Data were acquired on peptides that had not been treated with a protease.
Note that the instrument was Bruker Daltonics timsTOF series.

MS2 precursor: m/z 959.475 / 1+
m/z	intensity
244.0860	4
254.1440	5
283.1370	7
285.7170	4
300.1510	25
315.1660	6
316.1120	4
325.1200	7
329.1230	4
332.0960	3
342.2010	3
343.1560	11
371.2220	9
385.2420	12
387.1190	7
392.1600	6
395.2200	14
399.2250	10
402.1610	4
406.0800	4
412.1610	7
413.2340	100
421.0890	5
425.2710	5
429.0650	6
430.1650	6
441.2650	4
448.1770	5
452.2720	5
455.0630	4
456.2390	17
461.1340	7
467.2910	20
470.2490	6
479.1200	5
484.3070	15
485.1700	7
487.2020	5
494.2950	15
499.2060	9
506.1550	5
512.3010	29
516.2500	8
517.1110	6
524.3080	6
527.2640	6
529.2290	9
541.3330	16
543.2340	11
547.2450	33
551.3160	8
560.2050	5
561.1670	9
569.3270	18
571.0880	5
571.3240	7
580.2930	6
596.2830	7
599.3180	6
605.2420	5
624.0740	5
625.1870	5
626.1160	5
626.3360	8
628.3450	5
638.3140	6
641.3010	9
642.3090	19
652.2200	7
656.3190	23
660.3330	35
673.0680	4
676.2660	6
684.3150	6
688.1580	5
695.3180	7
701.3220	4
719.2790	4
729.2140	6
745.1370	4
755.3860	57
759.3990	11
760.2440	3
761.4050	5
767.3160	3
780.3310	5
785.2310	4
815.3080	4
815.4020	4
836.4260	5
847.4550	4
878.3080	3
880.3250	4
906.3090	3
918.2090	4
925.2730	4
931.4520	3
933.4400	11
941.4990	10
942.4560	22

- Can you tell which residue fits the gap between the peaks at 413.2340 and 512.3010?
  A residue mass of 99.0684, that of valine (V), matches the observed gap of 99.0670.

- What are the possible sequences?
  EAVLVGGEW (firm)

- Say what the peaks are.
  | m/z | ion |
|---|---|
| 244.0860 | internal GGE |
| 300.1510 | b3 |
| 343.1560 | internal VGGE |
| 385.2420 | a4 |
| 395.2200 | b4-H2O |
| 413.2340 | b4 |
| 430.1650 | y4-H2O |
| 448.1770 | y4 |
| 484.3070 | a5 |
| 494.2950 | b5-H2O |
| 512.3010 | b5 |
| 529.2290 | y5-H2O |
| 541.3330 | a6 |
| 547.2450 | y5 |
| 551.3160 | b6-H2O |
| 569.3270 | b6 |
| 626.3360 | b7 |
| 642.3090 | y6-H2O |
| 660.3330 | y6 |
| 755.3860 | b8 |
| 759.3990 | y7 |
| 942.4560 | precursor-NH3 |

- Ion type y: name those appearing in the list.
  y4, y5, y6 and y7.

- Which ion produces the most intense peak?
  The ion b4 accounts for m/z 413.2340: the first 4 residues (EAVL), charge 1+.

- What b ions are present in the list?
  b3, b4, b5, b6, b7 and b8.